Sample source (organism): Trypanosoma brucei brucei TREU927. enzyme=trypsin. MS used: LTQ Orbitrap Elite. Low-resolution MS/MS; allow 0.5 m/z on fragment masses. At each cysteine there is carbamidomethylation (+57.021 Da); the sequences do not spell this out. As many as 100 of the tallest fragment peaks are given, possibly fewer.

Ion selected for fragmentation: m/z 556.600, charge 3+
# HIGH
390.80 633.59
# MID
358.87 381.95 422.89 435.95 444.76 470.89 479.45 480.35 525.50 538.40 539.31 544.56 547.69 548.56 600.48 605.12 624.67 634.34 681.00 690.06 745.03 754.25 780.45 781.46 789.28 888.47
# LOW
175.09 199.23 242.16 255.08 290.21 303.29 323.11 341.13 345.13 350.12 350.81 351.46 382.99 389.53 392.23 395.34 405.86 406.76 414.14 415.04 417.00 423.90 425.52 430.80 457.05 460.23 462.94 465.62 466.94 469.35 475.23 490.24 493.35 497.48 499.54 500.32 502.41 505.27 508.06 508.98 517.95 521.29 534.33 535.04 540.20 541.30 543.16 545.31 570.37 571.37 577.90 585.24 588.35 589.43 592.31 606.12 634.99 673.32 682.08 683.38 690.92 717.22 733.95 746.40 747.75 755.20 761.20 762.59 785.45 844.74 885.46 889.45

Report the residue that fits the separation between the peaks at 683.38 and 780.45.
The interval measures 97.07 and matches proline (P), residue mass 97.05.

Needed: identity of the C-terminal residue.
Arginine [R].

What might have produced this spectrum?
NREMEEVPLTYMR (confidence 98%)

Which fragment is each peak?
y(6)++ = 390.80, b(7)++ = 444.76, y(6) = 780.45, b(7) = 888.47, b(10)++ = 600.48, b(6) = 789.28, y(6) isotope = 781.46, b(7)-H2O++ = 435.95, y(4) = 570.37, b(8)++ = 493.35, y(5) = 683.38, b(7) isotope = 889.45, y(1) = 175.09, y(3) = 469.35, y(4) isotope = 571.37

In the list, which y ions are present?
y1, y3, y4, y5 and y6.

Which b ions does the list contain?
b6, b7, b8 and b10.